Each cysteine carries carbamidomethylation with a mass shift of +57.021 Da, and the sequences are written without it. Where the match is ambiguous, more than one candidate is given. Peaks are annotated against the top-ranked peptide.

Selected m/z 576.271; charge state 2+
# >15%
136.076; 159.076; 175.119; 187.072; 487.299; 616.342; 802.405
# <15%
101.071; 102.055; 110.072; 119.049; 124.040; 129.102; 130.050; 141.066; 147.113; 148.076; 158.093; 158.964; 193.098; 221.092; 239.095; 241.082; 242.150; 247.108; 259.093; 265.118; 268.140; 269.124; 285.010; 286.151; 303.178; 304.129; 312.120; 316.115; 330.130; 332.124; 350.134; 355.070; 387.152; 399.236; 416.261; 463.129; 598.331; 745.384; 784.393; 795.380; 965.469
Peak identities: 175.119 [y1], 303.178 [y2], 416.261 [y3], 487.299 [y4], 616.342 [y5], 745.384 [y6], 802.405 [y7], 965.469 [y8], 187.072 [b2], 350.134 [b3], 158.093 [y1-NH3], 286.151 [y2-NH3], 399.236 [y3-NH3], 598.331 [y5-H2O], 784.393 [y7-H2O], 332.124 [b3-H2O], 159.076 [a2], 193.098 [YG-CO internal], 221.092 [YG internal], 241.082 [EE-H2O internal], 242.150 [LQ internal], 259.093 [EE internal], 312.120 [EEA-H2O internal], 316.115 [GEE internal], 330.130 [EEA internal], 387.152 [GEEA internal], 101.071 [Q immonium], 102.055 [E immonium], 136.076 [Y immonium]
First choice: GEYGEEALQR
Probability correct: 0.99
Mods: none; Chemical formula: C48H74N14O19; Share of listed intensity explained: 85%; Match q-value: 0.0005; Termini: one end was not made by the enzyme; Order not shown by the fragments: G1-E2

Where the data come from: The sample was sourced from Rattus norvegicus. Experimental condition: method: nanoLC-MS/MS, data-dependent acquisition, label-free. The digesting enzyme was trypsin.